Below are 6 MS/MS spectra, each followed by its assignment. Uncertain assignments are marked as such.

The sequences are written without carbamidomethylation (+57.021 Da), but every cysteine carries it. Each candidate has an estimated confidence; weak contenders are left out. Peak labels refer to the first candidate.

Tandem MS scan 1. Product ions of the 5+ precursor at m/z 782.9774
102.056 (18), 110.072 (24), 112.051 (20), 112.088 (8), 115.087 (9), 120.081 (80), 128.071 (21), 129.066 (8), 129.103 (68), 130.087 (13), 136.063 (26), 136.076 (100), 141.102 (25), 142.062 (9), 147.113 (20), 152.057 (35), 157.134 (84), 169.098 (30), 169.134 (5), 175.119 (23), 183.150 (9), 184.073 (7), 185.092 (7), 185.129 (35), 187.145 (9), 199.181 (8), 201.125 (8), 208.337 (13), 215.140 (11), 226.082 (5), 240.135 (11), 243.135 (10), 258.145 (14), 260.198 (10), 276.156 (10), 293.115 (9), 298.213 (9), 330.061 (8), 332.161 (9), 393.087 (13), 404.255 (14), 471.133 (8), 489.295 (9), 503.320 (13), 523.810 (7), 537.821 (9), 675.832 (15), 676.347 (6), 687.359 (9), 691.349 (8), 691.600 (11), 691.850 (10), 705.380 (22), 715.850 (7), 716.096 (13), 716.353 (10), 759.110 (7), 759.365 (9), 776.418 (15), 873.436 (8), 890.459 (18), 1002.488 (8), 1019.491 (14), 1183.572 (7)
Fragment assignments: none made
Peptide candidates: not identified

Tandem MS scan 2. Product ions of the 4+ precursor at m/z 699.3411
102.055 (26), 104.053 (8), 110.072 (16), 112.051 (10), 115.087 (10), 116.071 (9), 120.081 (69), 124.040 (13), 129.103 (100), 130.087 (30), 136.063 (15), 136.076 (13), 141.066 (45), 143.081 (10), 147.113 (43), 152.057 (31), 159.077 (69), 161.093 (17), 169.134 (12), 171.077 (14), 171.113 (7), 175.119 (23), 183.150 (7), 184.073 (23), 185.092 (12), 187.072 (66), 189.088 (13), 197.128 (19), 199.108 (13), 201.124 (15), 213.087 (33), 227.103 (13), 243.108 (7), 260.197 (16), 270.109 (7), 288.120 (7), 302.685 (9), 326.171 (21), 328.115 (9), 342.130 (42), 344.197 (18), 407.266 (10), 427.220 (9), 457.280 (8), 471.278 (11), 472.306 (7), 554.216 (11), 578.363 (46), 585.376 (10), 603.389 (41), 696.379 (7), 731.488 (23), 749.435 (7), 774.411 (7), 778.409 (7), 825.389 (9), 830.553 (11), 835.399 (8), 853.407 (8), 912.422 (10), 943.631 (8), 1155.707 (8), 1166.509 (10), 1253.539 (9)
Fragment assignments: none made
Peptide candidates: no reliable match

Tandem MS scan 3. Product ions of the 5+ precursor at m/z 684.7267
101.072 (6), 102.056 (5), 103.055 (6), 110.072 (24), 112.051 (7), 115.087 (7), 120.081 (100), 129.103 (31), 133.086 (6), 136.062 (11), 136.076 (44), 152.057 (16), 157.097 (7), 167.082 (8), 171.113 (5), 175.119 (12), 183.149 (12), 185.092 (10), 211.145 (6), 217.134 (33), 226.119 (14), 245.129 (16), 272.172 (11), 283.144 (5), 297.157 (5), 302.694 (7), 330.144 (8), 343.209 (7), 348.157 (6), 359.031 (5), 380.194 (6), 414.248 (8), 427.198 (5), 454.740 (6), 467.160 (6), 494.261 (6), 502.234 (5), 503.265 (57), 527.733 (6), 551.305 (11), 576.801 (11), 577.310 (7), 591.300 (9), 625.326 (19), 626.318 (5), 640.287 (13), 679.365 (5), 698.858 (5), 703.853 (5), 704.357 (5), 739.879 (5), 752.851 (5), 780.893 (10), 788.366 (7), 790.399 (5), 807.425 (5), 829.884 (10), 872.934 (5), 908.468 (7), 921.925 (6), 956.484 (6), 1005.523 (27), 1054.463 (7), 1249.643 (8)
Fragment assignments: 175.119 (y1 +R); 272.172 (y2 +P); 343.209 (y3 +A); 414.248 (y4 +A); 551.305 (y5 +H); 679.365 (y6 +Q); 807.425 (y7 +Q); 908.468 (y8 +T); 454.740 (y8 2+); 1005.523 (y9 +P); 503.265 (y9 2+); 576.801 (y10 2+ +F); 1249.643 (y11 +P); 625.326 (y11 2+); 698.858 (y12 2+ +F); 1054.463 (b8); 527.733 (b8 2+); 640.287 (b10 2+ +PQ); 427.198 (b10 3+); 752.851 (b12 2+ +PQ); 502.234 (b12 3+); 788.366 (b13 2+ +A); 790.399 (y7-NH3); 494.261 (y9-H2O 2+); 956.484 (b8-H3PO4); 591.300 (b10-H3PO4 2+); 703.853 (b12-H3PO4 2+); 829.884 (b14-H2O 2+); 921.925 (b16-H2O 2+); 157.097 (int(PS-CO)); 167.082 (int(PS-H2O)); 185.092 (int(PS)); 217.134 (int(FP-CO)); 226.119 (int(PQ)); 245.129 (int(FP)); 297.157 (int(PQA)); 330.144 (int(PSY-H2O)); 348.157 (int(PSY)); 101.072 (Imm-Q); 110.072 (Imm-H); 120.081 (Imm-F); 136.076 (Imm-Y); 577.310 (y10 2+ isotope); 704.357 (b12-H3PO4 2+ isotope)
Peptide candidates:
- RS(ph)SQQHLHPQPQATPSYFPFPTQQHAAPR (50%)
- RSS(ph)QQHLHPQPQATPSYFPFPTQQHAAPR (50%)

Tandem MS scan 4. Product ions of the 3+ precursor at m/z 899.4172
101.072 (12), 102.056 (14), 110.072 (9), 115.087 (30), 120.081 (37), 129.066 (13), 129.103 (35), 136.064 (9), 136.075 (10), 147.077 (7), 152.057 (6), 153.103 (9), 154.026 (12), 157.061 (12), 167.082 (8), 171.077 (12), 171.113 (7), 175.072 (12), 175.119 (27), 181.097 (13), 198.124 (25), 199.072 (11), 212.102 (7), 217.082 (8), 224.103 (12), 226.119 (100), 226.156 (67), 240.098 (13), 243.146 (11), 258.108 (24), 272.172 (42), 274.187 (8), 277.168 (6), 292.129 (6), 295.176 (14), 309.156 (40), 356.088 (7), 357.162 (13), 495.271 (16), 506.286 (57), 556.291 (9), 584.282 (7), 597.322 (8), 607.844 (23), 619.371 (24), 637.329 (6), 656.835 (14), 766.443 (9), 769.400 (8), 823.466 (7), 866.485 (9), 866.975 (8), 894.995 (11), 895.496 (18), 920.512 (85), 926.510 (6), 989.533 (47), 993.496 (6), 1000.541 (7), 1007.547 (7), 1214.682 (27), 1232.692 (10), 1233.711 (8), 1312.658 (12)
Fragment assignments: none made
Peptide candidates: no peptide assigned

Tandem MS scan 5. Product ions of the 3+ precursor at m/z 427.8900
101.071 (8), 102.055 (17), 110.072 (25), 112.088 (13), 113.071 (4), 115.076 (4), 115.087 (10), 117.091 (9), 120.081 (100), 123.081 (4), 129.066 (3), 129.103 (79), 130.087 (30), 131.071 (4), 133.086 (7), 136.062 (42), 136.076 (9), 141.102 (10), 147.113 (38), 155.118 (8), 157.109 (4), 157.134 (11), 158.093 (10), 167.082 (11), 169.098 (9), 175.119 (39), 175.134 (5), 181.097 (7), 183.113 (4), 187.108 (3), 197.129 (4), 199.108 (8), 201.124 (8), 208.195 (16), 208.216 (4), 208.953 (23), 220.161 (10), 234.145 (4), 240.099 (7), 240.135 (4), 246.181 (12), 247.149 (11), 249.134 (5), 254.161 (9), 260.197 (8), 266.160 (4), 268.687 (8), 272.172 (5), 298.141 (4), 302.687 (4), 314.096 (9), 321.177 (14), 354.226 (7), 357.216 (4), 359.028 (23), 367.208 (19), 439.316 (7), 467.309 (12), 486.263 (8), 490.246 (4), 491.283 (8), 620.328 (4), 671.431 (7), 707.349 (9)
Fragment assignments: none made
Peptide candidates: unidentified

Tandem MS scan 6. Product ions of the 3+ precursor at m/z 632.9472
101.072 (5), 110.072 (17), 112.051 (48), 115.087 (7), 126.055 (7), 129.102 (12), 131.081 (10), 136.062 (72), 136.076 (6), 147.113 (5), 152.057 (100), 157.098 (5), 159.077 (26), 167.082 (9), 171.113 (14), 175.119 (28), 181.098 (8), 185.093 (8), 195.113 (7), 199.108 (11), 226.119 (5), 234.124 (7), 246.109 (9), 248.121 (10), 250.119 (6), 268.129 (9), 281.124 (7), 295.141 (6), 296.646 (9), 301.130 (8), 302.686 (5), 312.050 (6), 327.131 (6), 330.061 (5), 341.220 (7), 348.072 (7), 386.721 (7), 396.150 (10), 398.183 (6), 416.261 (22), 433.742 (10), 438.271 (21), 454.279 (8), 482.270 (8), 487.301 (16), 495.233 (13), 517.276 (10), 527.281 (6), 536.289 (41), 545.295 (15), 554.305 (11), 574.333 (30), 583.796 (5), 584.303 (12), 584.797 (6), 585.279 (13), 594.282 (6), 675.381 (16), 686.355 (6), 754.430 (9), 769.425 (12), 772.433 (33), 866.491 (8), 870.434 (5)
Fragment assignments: 175.119 (y1 +R); 416.261 (y4 +GAI); 487.301 (y5 +A); 574.333 (y6 +S); 675.381 (y7 +T); 772.433 (y8 +P); 386.721 (y8 2+); 159.077 (b2 +TG); 246.109 (b3 +S); 754.430 (y8-H2O); 870.434 (y9-NH3); 131.081 (a2); 327.131 (int(PND))
Peptide candidates:
- TGSPTSTS(ph)PNDPTSAGAIR (80%)
- TGSPTS(ph)TSPNDPTSAGAIR (5%)
- TGSPTST(ph)SPNDPTSAGAIR (5%)

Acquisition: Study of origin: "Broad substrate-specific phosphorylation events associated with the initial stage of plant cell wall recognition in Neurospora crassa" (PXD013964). Sample source (organism): Neurospora crassa. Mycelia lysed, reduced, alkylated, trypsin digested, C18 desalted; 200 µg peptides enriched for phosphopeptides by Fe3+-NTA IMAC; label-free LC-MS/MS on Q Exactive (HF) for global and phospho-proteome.